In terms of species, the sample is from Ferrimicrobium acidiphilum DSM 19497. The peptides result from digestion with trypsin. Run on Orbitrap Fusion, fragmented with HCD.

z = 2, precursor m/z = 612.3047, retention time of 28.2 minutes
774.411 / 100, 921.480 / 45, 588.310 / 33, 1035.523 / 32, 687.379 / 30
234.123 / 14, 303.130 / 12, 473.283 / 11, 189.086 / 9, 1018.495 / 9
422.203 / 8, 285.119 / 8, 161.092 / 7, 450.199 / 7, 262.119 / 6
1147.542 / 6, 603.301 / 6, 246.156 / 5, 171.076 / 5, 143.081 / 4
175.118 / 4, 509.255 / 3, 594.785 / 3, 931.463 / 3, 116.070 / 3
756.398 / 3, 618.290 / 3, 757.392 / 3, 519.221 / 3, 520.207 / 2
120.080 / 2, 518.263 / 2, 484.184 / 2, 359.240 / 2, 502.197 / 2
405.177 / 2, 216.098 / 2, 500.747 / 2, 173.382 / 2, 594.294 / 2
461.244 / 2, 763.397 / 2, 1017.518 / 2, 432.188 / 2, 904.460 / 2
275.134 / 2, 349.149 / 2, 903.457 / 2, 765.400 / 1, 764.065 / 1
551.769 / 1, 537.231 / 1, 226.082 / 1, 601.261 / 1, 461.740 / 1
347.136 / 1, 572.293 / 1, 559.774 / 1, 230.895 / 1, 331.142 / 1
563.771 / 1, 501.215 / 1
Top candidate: STNFSVDNLAR, 99%
Calculated mass: 1222.5942 Da; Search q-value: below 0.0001; From protein: Periplasmic oligopeptide-binding protein (oppA, A0A0D8FXN5); Residues whose order the peaks leave open: S1-T2
Fragment matches:
ion	m/z
Imm-F	120.080
a2+	161.092
b2-H2O+	171.076
y1+	175.118
b2+	189.086
internal-TN	216.098
internal-NF-CO	234.123
y2+	246.156
internal-NF	262.119
a3+	275.134
b3-H2O+	285.119
b3+	303.130
internal-NFS-H2O	331.142
internal-NFS	349.149
y3+	359.240
a4+	422.203
b4-H2O+	432.188
b4+	450.199
y8++	461.244
y4+	473.283
y9-H2O++	509.255
y9++	518.263
b5-H2O+	519.221
b5-NH3+	520.207
b5+	537.231
y5+	588.310
precursor-H2O++	603.301
b6-H2O+	618.290
y6+	687.379
y7-H2O+	756.398
y7+	774.411
y8-NH3+	904.460
y8+	921.480
y9-H2O+	1017.518
y9-NH3+	1018.495
y9+	1035.523